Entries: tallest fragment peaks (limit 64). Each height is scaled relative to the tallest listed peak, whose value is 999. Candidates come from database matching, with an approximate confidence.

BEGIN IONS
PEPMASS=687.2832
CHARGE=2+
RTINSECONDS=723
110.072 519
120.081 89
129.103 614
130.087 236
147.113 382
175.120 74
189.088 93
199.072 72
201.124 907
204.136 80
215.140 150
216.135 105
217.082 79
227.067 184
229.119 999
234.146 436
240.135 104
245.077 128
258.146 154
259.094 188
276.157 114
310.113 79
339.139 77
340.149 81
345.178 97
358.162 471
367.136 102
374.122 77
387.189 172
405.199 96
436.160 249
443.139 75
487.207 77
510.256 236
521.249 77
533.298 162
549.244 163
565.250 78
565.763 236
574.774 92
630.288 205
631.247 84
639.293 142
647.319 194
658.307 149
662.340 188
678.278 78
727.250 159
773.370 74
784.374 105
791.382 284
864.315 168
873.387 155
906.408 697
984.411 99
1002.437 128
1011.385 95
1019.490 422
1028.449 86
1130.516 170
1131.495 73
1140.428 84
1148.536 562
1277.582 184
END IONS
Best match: (ac)-SDTDEHHFESK (firm)
Formula: C57H80N16O24
Monoisotopic mass: 1372.5531 Da
Bonds covered: 8 of 10
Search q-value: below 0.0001
Order not shown by the fragments: S1-D2, D4-E5
Ion assignments: 147.113 y1 | 234.146 y2 | 510.256 y4 | 647.319 y5 | 784.374 y6 | 1028.449 y8 | 565.250 y9 2+ | 245.077 b2 | 727.250 b6 | 864.315 b7 | 1011.385 b8 | 1140.428 b9 | 129.103 y1-H2O | 130.087 y1-NH3 | 216.135 y2-H2O | 345.178 y3-H2O | 630.288 y5-NH3 | 227.067 b2-H2O | 443.139 b4-H2O | 217.082 a2 | 678.278 precursor-H2O 2+ | 110.072 imm H | 120.081 imm F

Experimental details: Protease: trypsin. Method used for fragmentation: HCD.